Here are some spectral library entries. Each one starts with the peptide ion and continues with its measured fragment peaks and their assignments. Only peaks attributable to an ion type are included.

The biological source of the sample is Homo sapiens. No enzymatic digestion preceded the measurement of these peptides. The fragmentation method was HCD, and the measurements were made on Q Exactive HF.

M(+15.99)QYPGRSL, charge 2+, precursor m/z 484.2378
> 70.066 = 69 = Imm-P
> 84.045 = 68 = Imm-Q-NH3
> 86.097 = 215 = Imm-L/I
> 101.072 = 49 = Imm-Q
> 132.102 = 203 = y1
> 136.076 = 105 = Imm-Y
> 212.103 = 101 = b2-CH4SO
> 219.134 = 35 = y2
> 258.092 = 27 = b2-H2O
> 259.075 = 110 = b2-NH3
> 265.159 = 112 = y5²⁺
> 276.102 = 287 = b2
> 311.184 = 27 = int(PGR)
> 375.167 = 105 = b3-CH4SO
> 432.257 = 67 = y4
> 439.166 = 163 = b3
> 452.239 = 89 = prec-CH4SO²⁺
> 475.725 = 24 = prec-NH3²⁺
> 512.282 = 29 = y5-NH3
> 529.311 = 999 = y5
> 675.346 = 20 = y6-NH3
> 692.374 = 368 = y6
> 803.406 = 58 = y7-NH3
> 820.432 = 41 = y7
How sure: secure, 99%

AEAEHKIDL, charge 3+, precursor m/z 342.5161
> 84.046 = 157 = Imm-E-H2O
> 84.082 = 138 = Imm-K-NH3
> 86.098 = 999 = Imm-L/I
> 102.056 = 431 = Imm-E
> 110.073 = 226 = Imm-H
> 132.103 = 251 = y1
> 173.093 = 630 = a2
> 183.078 = 98 = b2-H2O
> 201.089 = 218 = b2
> 229.120 = 74 = y2-H2O
> 247.131 = 148 = y2
> 313.188 = 75 = y5²⁺
> 338.149 = 49 = int(AEH)
> 368.706 = 55 = y6-H2O²⁺
> 395.205 = 41 = int(EHK)
> 413.230 = 72 = y7²⁺
> 488.310 = 63 = y4
> 494.274 = 47 = int(HKID)
> 625.372 = 48 = y5
> 754.411 = 44 = y6
How sure: secure, 99%

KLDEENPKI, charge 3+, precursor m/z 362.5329
> 84.045 = 476 = Imm-E-H2O
> 84.081 = 772 = Imm-K-NH3
> 86.097 = 912 = Imm-L/I
> 87.056 = 463 = Imm-N
> 88.040 = 172 = Imm-D
> 101.108 = 68 = a1
> 102.055 = 782 = Imm-E
> 132.102 = 214 = y1
> 179.129 = 360 = y3²⁺
> 214.191 = 77 = a2
> 242.186 = 149 = b2
> 260.197 = 449 = y2
> 339.203 = 116 = b3-H2O
> 340.187 = 70 = b3-NH3
> 357.214 = 269 = b3
> 357.250 = 999 = y3
> 454.265 = 72 = y4-NH3
> 458.260 = 139 = a4
> 468.246 = 235 = b4-H2O
> 471.292 = 178 = y4
> 486.256 = 285 = b4
> 587.305 = 68 = a5
> 597.289 = 149 = b5-H2O
> 615.299 = 132 = b5
How sure: secure, 99%

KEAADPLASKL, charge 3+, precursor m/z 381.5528
> 84.045 = 253 = Imm-E-H2O
> 84.082 = 471 = Imm-K-NH3
> 86.097 = 999 = Imm-L/I
> 88.040 = 86 = Imm-D
> 102.056 = 67 = Imm-E
> 132.102 = 206 = y1
> 240.135 = 96 = b2-H2O
> 243.171 = 66 = y2-NH3
> 258.145 = 77 = b2
> 260.198 = 281 = y2
> 269.161 = 69 = int(ASK-H2O)
> 287.172 = 63 = int(ASK)
> 314.708 = 97 = y6²⁺
> 347.230 = 175 = y3
> 400.220 = 187 = b4
> 400.256 = 77 = y4-H2O
> 418.267 = 617 = y4
> 497.237 = 347 = b5-H2O
> 515.247 = 770 = b5
> 531.349 = 89 = y5
> 612.301 = 142 = b6
How sure: secure, 99%

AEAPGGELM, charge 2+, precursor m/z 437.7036
> 70.066 = 196 = Imm-P
> 84.045 = 54 = Imm-E-H2O
> 86.097 = 939 = Imm-L/I
> 102.056 = 131 = Imm-E
> 104.053 = 283 = Imm-M
> 150.059 = 999 = y1
> 155.082 = 146 = int(PG)
> 173.093 = 225 = a2
> 187.072 = 46 = int(GE)
> 201.088 = 472 = b2
> 212.104 = 99 = int(PGG)
> 215.140 = 31 = int(EL-CO)
> 226.119 = 44 = int(APG)
> 243.134 = 69 = int(EL)
> 244.093 = 60 = int(GGE)
> 263.143 = 181 = y2
> 272.125 = 83 = b3
> 300.156 = 33 = int(GEL)
> 341.146 = 567 = int(PGGE)
> 357.178 = 31 = int(GGEL)
> 454.230 = 140 = int(PGGEL)
> 483.223 = 51 = b6
> 584.273 = 37 = a7
> 603.283 = 83 = y6
> 612.264 = 134 = b7
How sure: secure, 99%